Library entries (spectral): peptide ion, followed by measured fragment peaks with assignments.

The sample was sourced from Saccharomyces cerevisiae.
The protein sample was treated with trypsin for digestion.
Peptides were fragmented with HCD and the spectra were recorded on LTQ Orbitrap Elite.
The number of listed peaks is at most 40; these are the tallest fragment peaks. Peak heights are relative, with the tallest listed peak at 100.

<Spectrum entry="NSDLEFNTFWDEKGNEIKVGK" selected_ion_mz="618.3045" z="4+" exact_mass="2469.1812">
<mz>120.080 129.101 136.075 147.112 173.127 175.118 183.148 201.122 202.081 212.102 229.118 261.155 522.266 551.316 603.319 608.831 609.323 609.820 612.299 669.339 670.341 693.354 701.868 712.401 720.338 747.385 766.053 772.943 775.402 804.418 825.928 844.484 861.466 874.443 882.953 887.489 956.484 1021.006 1023.501 1122.587</mz>
<intensity>100.0 53.6 29.7 14.6 23.1 14.4 18.4 30.0 16.1 20.9 13.3 16.5 22.5 13.5 13.6 26.8 39.0 55.9 13.7 27.9 28.1 19.4 74.0 16.4 24.9 29.2 33.1 25.4 41.2 14.6 25.5 18.7 13.9 14.8 19.1 16.7 23.4 16.5 31.7 16.4</intensity>
<assignment>"Imm-F" "y1-H2O" "" "y1" "" "" "" "" "b2" "" "" "" "" "y10++" "" "y11++" "" "" "" "" "" "y12-NH3++" "y12++" "" "" "" "" "" "y13++" "" "y14++" "y8" "" "y15-NH3++" "y15++" "" "y16++" "y17++" "" ""</assignment>
</Spectrum>
ID confidence: 0.99

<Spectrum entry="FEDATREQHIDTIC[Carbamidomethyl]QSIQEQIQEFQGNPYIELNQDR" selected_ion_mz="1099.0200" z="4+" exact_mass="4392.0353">
<mz>120.080 175.118 233.128 258.108 261.123 418.203 532.247 574.290 645.331 756.359 774.373 779.367 848.396 858.886 887.457 922.912 923.414 934.434 957.432 966.430 986.017 1013.968 1014.469 1022.974 1050.517 1087.003 1095.001 1147.573 1151.528 1215.551 1261.611 1272.092 1318.636 1336.121 1400.646 1446.689 1538.709 1593.763 1623.736 1624.238</mz>
<intensity>13.5 8.4 10.6 15.3 10.6 8.4 26.1 35.7 29.2 8.8 68.1 9.9 8.1 10.0 43.8 13.6 17.6 16.7 14.0 13.3 8.8 14.5 24.2 20.4 15.2 21.1 7.8 100.0 17.2 41.5 13.0 26.0 38.4 14.2 17.8 9.3 9.7 8.1 9.9 22.2</intensity>
<assignment>"Imm-F" "y1" "internal-PY-CO" "internal-EQ" "internal-PY" "y3" "y4" "y9++" "y5" "y6-H2O" "y6" "" "b21+++" "b14++" "y7" "b15++" "b15++ 13C" "" "b16-H2O++" "b16++" "" "b17-H2O++" "b17-H2O++ 13C" "b17++" "y8" "b18++" "" "y9" "b19++" "b20++" "y10" "b21++" "y11" "b22++" "b23++" "y12" "b13-H2O" "y13" "b27++" "b27++ 13C"</assignment>
</Spectrum>
ID confidence: 0.99